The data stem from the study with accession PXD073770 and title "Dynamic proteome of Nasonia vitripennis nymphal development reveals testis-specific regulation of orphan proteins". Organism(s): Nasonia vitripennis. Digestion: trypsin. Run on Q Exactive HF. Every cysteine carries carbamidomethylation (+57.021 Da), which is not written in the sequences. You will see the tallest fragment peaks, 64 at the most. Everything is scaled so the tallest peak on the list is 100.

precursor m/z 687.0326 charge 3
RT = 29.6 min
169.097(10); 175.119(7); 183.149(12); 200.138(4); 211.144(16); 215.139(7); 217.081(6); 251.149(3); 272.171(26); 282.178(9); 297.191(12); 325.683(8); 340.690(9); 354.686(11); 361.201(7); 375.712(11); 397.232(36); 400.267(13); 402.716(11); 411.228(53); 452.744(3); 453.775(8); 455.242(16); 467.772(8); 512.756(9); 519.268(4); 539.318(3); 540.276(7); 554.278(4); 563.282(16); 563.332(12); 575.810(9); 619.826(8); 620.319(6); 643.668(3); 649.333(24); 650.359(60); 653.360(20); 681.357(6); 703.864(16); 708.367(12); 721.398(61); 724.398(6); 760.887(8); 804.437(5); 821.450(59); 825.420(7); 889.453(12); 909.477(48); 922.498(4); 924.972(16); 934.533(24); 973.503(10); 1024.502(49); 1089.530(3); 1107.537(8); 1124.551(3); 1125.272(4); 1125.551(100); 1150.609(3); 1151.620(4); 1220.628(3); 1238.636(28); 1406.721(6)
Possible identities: {"LPAKENPAITDSTASYKPR": 0.99}
Elemental formula: C90H147N25O30
Theoretical neutral mass: 2058.0746 Da
Error: +0.7 ppm
Explained intensity: 87%
Cleavages seen: 16 of 18
Precursor neutral mass: 2058.076 Da
Ion assignments: 1125.551 is y10, 721.398 is y6, 650.359 is y5, 821.450 is b8, 411.228 is b8^2+, 1024.502 is y9, 909.477 is y8, 1238.636 is y11, 272.171 is y2, 649.333 is y18^3+, 934.533 is b9, 653.360 is b6, 703.864 is y13^2+, 924.972 is y17^2+, 563.282 is y10^2+, 211.144 is b2, 455.242 is y8^2+, 400.267 is y3, 183.149 is a2, 297.191 is int. PAK, 889.453 is y16^2+, 563.332 is y4, 402.716 is b8-17^2+, 375.712 is b7^2+, 973.503 is y18^2+, 169.097 is int. PA, 512.756 is y9^2+, 575.810 is b11^2+, 282.178 is b3, 619.826 is y11^2+, 760.887 is y14^2+, 467.772 is b9^2+, 1107.537 is y10-18, 325.683 is y5^2+, 540.276 is int. PAKEN, 361.201 is y6^2+, 175.119 is y1, 215.139 is int. IT, 217.081 is int. TD, 681.357 is prec-17^3+, 1406.721 is y13, 554.278 is y10-18^2+, 1151.620 is b11 iso1, 200.138 is int. AK, 1150.609 is b11, 539.318 is b5, 1220.628 is b12-17